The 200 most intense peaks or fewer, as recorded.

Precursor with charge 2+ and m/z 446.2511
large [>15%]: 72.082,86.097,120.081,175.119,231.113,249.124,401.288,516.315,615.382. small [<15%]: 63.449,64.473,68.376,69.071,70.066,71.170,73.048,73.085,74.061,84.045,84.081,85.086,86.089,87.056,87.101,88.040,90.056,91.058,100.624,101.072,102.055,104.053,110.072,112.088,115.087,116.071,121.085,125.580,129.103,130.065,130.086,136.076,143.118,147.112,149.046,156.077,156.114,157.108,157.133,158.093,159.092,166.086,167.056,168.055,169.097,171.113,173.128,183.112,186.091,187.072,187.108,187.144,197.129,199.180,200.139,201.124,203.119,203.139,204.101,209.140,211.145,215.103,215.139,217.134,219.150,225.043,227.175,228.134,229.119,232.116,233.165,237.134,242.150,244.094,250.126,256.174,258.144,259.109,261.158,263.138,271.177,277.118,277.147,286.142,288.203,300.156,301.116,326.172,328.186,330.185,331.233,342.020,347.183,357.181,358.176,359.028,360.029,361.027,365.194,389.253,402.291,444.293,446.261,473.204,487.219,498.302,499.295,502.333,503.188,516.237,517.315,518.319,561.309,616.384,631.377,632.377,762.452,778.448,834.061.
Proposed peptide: EFVDLLR (prob. 0.99)
Calculated mass: 890.4862 Da | Mass error: +1.7 ppm | Share of listed intensity explained: 66% | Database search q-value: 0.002 | Precursor neutral mass: 890.488 Da
Annotation:
72.082: immonium V
86.097: immonium L/I
120.081: immonium F
516.315: y4
249.124: a2
175.119: y1
401.288: y3
615.382: y5
288.203: y2
84.045: immonium E-H2O
517.315: y4 isotope
102.055: a1
616.384: y5 isotope
121.085: immonium F isotope
277.118: b2
402.291: y3 isotope
215.103: int(VD)
259.109: b2-H2O
87.101: immonium L/I isotope
271.177: y2-NH3
201.124: int(DL-CO)
73.085: immonium V isotope
229.119: int(DL)
250.126: a2 isotope
158.093: y1-NH3
187.108: int(VD-CO)
358.176: b3-H2O
498.302: y4-H2O
88.040: immonium D
473.204: b4-H2O
227.175: int(LL)
762.452: y6
112.088: immonium R-NH3
199.180: int(LL-CO)
518.319: y4 2nd isotope
328.186: int(VDL)
157.108: y1-H2O

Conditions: The protease used was trypsin. Fragmented using HCD.